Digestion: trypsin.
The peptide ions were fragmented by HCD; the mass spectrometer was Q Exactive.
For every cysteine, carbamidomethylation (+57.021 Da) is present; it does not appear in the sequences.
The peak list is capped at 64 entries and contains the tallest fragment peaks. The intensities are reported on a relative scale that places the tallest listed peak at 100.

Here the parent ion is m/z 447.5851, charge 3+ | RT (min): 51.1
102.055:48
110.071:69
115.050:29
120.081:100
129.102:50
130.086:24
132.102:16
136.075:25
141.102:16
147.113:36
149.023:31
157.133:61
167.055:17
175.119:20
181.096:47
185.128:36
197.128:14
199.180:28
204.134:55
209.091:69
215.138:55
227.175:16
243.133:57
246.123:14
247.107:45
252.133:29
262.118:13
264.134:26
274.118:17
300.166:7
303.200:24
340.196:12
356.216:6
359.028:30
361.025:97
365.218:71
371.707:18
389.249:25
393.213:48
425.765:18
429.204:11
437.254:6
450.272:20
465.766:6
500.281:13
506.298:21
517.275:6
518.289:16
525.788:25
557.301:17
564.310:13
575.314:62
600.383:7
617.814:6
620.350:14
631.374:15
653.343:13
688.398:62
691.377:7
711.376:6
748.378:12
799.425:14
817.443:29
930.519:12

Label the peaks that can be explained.
  209.09 b2-H2O
  575.31 y4
  688.40 y5
  129.10 y1-H2O
  102.06 a1
  393.21 b4-H2O
  147.11 y1
  817.44 y6
  389.25 y2
  130.09 y1-NH3
  506.30 b5-H2O
  557.30 y4-H2O
  799.43 y6-H2O
  653.34 b6
  930.52 y7
  465.77 y7(2+)
  356.22 internal-LLE

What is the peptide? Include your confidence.
EPALLELEGK[+114.0429]K (fairly confident)